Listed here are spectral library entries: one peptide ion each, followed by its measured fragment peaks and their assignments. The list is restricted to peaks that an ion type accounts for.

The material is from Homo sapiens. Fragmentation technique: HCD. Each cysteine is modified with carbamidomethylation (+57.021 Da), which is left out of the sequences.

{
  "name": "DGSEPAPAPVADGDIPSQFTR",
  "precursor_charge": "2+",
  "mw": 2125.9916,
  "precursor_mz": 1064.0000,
  "MZ": [141.102, 169.097, 169.133, 173.055, 175.118, 197.128, 227.102, 242.077, 260.086, 266.149, 337.187, 371.120, 389.131, 539.208, 557.220, 701.847, 707.301, 725.306, 735.376, 785.896, 821.410, 848.460, 869.939, 1020.513, 1135.534, 1206.575, 1402.694, 1570.786],
  "rel_int": [6, 24, 5, 5, 5, 5, 4, 7, 5, 6, 16, 10, 8, 19, 22, 43, 7, 19, 100, 66, 6, 45, 62, 31, 25, 32, 90, 63],
  "ion": ["internal PA-CO", "internal PA", "internal PV-CO", "b2", "y1", "internal PV", "internal EP", "b3-H2O", "b3", "internal PAP", "internal PAPA", "b4-H2O", "b4", "b6-H2O", "b6", "y13++", "b8-H2O", "b8", "y6", "y15++", "y16++", "y7", "y17++", "y9", "y10", "y11", "y13", "y15"]
}
Match confidence: high